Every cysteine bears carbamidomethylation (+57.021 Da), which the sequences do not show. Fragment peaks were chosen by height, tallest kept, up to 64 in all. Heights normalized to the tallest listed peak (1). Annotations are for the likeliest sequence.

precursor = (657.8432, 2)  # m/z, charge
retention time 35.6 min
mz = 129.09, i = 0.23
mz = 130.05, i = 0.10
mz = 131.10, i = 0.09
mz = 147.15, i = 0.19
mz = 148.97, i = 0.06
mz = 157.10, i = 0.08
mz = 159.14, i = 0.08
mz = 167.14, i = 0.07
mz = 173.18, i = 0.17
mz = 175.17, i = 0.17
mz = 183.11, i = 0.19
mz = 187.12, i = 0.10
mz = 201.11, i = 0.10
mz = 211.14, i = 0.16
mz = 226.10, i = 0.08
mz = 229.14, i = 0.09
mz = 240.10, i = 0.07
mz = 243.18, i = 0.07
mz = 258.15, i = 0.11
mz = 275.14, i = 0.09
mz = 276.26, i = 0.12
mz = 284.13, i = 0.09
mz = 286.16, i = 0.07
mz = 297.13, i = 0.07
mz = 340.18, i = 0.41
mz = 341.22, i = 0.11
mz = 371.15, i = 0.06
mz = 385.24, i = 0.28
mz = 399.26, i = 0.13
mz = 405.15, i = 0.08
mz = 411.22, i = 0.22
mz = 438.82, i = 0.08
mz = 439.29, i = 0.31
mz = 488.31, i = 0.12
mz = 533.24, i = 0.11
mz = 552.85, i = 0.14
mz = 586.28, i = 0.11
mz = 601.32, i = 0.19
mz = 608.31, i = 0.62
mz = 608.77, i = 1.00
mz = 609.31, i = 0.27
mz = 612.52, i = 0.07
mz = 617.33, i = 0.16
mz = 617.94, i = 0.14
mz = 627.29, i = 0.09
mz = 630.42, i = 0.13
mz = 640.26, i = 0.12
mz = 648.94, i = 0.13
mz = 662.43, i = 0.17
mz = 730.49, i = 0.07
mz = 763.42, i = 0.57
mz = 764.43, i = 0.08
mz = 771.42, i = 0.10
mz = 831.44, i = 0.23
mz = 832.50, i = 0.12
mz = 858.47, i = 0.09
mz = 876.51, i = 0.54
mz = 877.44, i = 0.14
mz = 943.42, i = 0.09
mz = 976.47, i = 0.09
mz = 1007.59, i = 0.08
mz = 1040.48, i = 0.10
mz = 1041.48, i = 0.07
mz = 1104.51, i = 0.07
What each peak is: 147.15 -> y(1) +K, 276.26 -> y(2) +E, 405.15 -> y(3) +E, 533.24 -> y(4) +K, 662.43 -> y(5) +E, 763.42 -> y(6) +T, 876.51 -> y(7) +L, 438.82 -> y(7)++, 488.31 -> y(8)++ +V, 1104.51 -> y(9) +E, 552.85 -> y(9)++, 211.14 -> b(2) +[Gln->pyro-Glu]-QV, 340.18 -> b(3) +E, 439.29 -> b(4) +V, 129.09 -> y(1)-H2O, 258.15 -> y(2)-H2O, 858.47 -> y(7)-H2O, 183.11 -> a(2), 411.22 -> a(4), 648.94 -> parent-H2O++, 877.44 -> y(7) 13C
Matches:
1. [Gln->pyro-Glu]-QVEVLTEKEEK: 0.99
Mods: cyclisation to pyroglutamate on the N-terminus
Chemical formula: C57H95N13O22
Calculated monoisotopic mass: 1313.6715 Da
Share of listed intensity explained: 40%
Bonds covered: 9 of 10
Order not fixed by the main ion series: Q1-V2

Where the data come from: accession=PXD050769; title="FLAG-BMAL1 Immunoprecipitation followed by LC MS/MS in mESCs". Source organism: Mus musculus. Protein cleavage by trypsin. The peptide ions were fragmented by HCD; the mass spectrometer was LTQ Orbitrap. Low-resolution MS/MS; allow 0.5 m/z on fragment masses.